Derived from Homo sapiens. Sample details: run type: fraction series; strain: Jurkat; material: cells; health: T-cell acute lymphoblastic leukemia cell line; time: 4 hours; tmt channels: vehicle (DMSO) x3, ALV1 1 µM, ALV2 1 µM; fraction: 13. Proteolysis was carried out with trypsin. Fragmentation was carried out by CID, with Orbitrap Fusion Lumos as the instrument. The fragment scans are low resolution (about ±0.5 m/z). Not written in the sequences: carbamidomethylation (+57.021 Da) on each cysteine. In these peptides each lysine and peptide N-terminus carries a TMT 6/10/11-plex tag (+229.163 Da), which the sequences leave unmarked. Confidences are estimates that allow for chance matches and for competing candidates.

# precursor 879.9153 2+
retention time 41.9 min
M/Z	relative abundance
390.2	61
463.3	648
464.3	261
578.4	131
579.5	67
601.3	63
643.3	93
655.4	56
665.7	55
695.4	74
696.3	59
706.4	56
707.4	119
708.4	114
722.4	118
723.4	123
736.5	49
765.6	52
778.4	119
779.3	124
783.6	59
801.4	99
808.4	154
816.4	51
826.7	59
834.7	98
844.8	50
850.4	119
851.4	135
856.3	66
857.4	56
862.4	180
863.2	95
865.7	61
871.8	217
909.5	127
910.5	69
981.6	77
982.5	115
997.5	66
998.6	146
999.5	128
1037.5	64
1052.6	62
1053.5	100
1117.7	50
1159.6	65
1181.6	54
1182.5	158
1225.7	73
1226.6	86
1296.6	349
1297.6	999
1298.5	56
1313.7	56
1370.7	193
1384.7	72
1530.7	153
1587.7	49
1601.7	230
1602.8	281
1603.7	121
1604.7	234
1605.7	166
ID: CGSGMQMAEDSK, probability 99%
Formula: C64[13C]8H121N17[15N]2O25S3 | Precursor mass error: +0.5 ppm | Cleavages seen: 8 of 11 | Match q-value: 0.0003 | Organism: Homo sapiens | Order not fixed by the main ion series: G2-S3, G4-M5, S11-K12
Fragment ions: 463.3 [y2], 578.4 [y3], 707.4 [y4], 778.4 [y5], 909.5 [y6], 1037.5 [y7], 1225.7 [y9], 390.2 [b1], 722.4 [b5], 850.4 [b6], 981.6 [b7], 1052.6 [b8], 1181.6 [b9], 1296.6 [b10], 464.3 [y2 M+1], 579.5 [y3 M+1], 910.5 [y6 M+1]